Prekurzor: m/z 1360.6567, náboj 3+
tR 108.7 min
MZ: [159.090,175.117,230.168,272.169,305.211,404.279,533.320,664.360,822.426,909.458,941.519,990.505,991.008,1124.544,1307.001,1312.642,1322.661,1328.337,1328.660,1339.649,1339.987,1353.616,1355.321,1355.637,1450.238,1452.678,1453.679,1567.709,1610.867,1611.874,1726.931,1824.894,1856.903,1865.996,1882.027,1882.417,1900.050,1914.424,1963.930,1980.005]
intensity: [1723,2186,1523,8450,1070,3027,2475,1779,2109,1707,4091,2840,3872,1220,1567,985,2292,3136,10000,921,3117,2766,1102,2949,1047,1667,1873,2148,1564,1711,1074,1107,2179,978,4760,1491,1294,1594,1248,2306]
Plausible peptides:
#1 [TMTpro]-VEMGTSSQNDVDM[Oxidation]SWIPQETLNQINK[TMTpro]AS[Phospho]PR (confidence 85%)
Mods: a TMTpro tag on the N-terminus, oxidation on M13, a TMTpro tag on K26 and phosphorylation on S28
Formula: C157[13C]14H278N43[15N]4O61PS2
Calculated monoisotopic mass: 4078.9626 Da
Error: -3.5 ppm
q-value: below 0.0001
Ion assignments: y2 = 272.169 | y14-H3PO4 = 1882.027 | y14-H3PO4^2+ = 941.519 | y14^2+ isotope = 991.008 | b1 = 404.279 | y14^2+ = 990.505 | b10 = 1353.616 | b2 = 533.320 | y14 = 1980.005 | y1 = 175.117 | b12 = 1567.709 | b5 = 822.426 | b11 isotope = 1453.679 | b3 = 664.360 | Imm-W = 159.090 | b6 = 909.458 | b11 = 1452.678 | b8 = 1124.544 | tag ion = 305.211

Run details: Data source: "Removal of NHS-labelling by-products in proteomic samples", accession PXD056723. The study covers Homo sapiens and Bos taurus. Cleaved with trypsin. These are HCD spectra acquired on Orbitrap Ascend.